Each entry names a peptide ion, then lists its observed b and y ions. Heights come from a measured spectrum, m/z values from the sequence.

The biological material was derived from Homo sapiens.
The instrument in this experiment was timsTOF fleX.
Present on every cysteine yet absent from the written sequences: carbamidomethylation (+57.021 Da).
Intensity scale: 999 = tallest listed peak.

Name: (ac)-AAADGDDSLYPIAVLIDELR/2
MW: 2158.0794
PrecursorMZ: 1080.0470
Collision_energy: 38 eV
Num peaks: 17
532.273 582 y4
543.205 669 b6
645.357 999 y5
658.232 427 b7
745.263 805 b8
758.441 931 y6
857.509 475 y7
858.348 679 b9
928.546 805 y8
1021.411 417 b10
1138.683 417 y10
1231.548 213 b12
1301.746 417 y11
1401.653 97 b14
1414.830 699 y12
1501.862 553 y13
1514.737 223 b15

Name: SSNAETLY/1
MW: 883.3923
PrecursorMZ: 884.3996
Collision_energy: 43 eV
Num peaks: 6
360.151 211 b4
396.213 423 y3
489.194 467 b5
525.255 350 y4
590.242 460 b6
703.326 999 b7

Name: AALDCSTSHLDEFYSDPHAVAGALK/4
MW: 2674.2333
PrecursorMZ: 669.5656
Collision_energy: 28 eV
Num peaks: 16
383.732 470 y8++
388.255 333 y4
432.259 999 y9++
558.361 237 y6
614.820 315 y12++
629.398 274 y7
650.777 224 b12++
724.312 410 b13++
849.359 365 b15++
863.510 182 y9
866.931 96 y16++
906.873 196 b16++
935.460 246 y17++
978.537 196 y10
1065.569 164 y11
1300.547 429 b12

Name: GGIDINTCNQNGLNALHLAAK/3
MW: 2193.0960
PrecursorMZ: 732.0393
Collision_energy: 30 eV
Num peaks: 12
289.187 366 y3
456.245 482 b5
570.288 428 b6
671.336 464 b7
723.451 999 y7
812.915 714 y15++
837.494 392 y8
869.936 910 y16++
926.478 410 y17++
983.992 419 y18++
1121.643 348 y11
1249.701 80 y12

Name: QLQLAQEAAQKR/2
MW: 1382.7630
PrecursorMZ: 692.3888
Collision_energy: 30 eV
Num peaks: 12
303.214 433 y2
370.208 645 b3
431.272 637 y3
483.293 486 b4
502.310 300 y4
573.347 619 y5
702.389 389 y6
811.431 999 b7
830.448 955 y7
901.485 592 y8
1014.569 265 y9
1142.628 495 y10

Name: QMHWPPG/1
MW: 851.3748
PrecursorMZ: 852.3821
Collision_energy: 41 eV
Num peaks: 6
397.165 479 b3
456.224 572 y4
583.245 999 b4
593.283 385 y5
680.297 864 b5
724.324 770 y6

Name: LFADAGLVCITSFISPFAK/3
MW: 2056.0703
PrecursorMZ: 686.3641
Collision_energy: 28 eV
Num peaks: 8
499.271 999 y9++
518.261 677 b5
549.303 363 y5
662.387 438 y6
809.456 595 y7
896.488 495 y8
997.535 83 y9
1110.619 405 y10

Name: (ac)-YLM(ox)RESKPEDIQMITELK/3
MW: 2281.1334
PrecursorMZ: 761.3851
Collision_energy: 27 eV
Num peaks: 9
545.794 848 y9++
596.787 696 b9++
710.842 928 b11++
766.405 666 y13++
862.470 454 y7
1011.979 747 b16++
1068.521 999 b17++
1090.581 464 y9
1192.567 585 b9

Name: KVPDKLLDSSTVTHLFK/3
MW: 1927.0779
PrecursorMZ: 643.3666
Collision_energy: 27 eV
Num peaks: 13
294.181 746 y2
455.274 867 b8++
466.764 927 y8++
642.364 831 b12++
645.372 662 y5
744.440 566 y6
817.959 999 b15++
845.488 108 y7
850.965 566 y15++
900.499 975 y16++
932.520 144 y8
1134.579 806 y10
1247.663 819 y11

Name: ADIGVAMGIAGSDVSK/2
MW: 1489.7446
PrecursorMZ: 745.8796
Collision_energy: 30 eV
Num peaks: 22
300.155 358 b3
333.213 566 y3
357.177 774 b4
448.240 566 y4
456.245 391 b5
527.282 916 b6
535.272 549 y5
592.294 633 y6
658.323 999 b7
663.331 575 y7
715.344 416 b8
776.415 575 y8
828.428 524 b9
833.436 691 y9
899.466 358 b10
956.487 749 b11
964.477 583 y10
1035.514 516 y11
1043.519 408 b12
1134.582 450 y12
1191.604 541 y13
1344.646 291 b15

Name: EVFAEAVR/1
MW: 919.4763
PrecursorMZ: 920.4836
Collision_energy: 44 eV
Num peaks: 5
229.118 707 b2
345.224 692 y3
447.224 999 b4
576.266 492 b5
647.304 584 b6

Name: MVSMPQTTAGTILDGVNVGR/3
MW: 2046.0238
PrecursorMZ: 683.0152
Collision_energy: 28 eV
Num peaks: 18
318.148 210 b3
415.230 731 y8++
445.252 492 y4
586.325 948 y12++
601.342 847 y6
687.373 442 y14++
716.369 492 y7
775.348 434 b7
799.928 65 y16++
829.453 348 y8
876.395 138 b8
908.965 999 y18++
942.537 521 y9
1043.584 442 y10
1100.606 65 y11
1105.502 369 b11
1171.643 94 y12
1218.586 166 b12